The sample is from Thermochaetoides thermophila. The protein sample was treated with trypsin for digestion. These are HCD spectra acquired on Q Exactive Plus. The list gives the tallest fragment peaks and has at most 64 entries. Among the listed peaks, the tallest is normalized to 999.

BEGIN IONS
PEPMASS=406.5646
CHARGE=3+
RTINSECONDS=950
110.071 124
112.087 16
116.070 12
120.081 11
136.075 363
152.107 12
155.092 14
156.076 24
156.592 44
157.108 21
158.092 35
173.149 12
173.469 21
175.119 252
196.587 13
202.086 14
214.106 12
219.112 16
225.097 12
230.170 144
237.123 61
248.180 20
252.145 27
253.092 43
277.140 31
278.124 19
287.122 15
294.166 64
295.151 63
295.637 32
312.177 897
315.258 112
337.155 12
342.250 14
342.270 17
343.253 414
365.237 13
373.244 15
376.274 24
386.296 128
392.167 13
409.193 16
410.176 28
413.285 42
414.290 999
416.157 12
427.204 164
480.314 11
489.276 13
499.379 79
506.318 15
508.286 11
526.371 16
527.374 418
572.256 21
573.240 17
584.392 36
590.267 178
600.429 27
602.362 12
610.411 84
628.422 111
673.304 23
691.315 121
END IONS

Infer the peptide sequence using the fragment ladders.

At charge 3+, a precursor m/z of 406.5646 gives a neutral mass of 1216.672 Da.

y-ion ladder, read starting at the C-terminus, from H2O plus a proton (19.018):
y1 175.119: +156.101 = R
y2 312.177: +137.058 = H
y3 427.204: +115.027 = D
y4 590.267: +163.063 = Y
y5 691.315: +101.048 = T
Spacing between the final y ion and MH+: 526.36 = a gap of unknown composition

b series, read from the N-terminus, starting from a proton (1.007):
b1 343.253: +342.246 = L/I with the terminal +229.16
b2 414.290: +71.037 = A
b3 527.374: +113.084 = L/I
b4 628.422: +101.048 = T

With a calculated mass of 1216.677 Da, [TMT6plex]-LALTYDHR is the matched peptide. The mass differences alone cannot distinguish L from I.

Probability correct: 0.99
Annotated peaks:
mz,ion
414.290,b2
312.177,y2
527.374,b3
343.253,b1
136.075,Y immonium
175.119,y1
590.267,y4
427.204,y3
230.170,whole tag
386.296,a2
110.071,H immonium
691.315,y5
315.258,a1
628.422,b4
610.411,b4-H2O
499.379,a3
294.166,y2-H2O
295.151,y2-NH3
156.592,y2++
253.092,internal DH
158.092,y1-NH3
295.637,y4++
410.176,y3-NH3
600.429,a4
673.304,y5-H2O
572.256,y4-H2O
157.108,y1-H2O
573.240,y4-NH3
112.087,R-NH3 immonium
409.193,y3-H2O
287.122,y4-NH3++
337.155,y5-H2O++
416.157,internal YDH
214.106,y3++
225.097,internal DH-CO